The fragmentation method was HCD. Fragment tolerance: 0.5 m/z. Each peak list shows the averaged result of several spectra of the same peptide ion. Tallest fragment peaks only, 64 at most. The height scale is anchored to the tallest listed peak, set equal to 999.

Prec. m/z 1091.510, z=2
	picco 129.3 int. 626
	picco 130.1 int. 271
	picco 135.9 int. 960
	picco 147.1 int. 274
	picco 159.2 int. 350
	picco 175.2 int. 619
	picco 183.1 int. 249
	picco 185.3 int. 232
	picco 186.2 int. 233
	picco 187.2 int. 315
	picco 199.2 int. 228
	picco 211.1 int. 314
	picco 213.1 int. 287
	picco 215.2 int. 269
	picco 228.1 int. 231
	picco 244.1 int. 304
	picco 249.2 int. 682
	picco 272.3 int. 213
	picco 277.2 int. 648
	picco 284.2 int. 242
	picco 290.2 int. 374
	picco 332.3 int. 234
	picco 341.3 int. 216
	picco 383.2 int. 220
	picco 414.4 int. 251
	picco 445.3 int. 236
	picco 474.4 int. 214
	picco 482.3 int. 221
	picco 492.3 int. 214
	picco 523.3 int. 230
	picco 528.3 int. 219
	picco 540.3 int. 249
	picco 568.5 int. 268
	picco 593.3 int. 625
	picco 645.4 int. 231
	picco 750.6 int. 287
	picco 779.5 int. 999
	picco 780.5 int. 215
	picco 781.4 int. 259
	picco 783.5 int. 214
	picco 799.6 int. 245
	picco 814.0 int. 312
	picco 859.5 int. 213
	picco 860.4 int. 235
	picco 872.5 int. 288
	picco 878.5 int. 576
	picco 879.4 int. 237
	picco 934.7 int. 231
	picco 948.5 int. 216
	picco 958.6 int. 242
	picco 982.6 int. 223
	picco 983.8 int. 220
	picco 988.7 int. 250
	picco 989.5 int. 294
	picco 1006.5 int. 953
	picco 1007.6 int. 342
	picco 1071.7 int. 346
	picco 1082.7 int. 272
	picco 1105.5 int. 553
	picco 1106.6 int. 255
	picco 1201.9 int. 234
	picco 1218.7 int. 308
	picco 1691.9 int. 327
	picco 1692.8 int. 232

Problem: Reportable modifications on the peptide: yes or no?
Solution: No.

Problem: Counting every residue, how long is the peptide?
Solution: 19 residues.

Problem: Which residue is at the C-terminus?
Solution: Arginine, R.

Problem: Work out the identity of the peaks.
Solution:
y1 +R	175.2
y2 +D	290.2
y5 +GMD	593.3
y6 +W	779.5
y7 +V	878.5
y8 +Q	1006.5
y9 +V	1105.5
y10 +L	1218.7
y15	1691.9
b2 +YL	277.2
y2-H2O	272.3
y7-H2O	860.4
y8-NH3	989.5
a2	249.2
precursor-H2O++	1082.7
immonium W	159.2
y6 13C	780.5
y7 13C	879.4
y8 13C	1007.6
y9 13C	1106.6
y15 13C	1692.8

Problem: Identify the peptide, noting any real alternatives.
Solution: YLLTGGEDDLVQVWGMDDR
Assignment confidence: 99%
Other candidates: none

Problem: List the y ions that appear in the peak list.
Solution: y1, y2, y5, y6, y7, y8, y9, y10 and y15.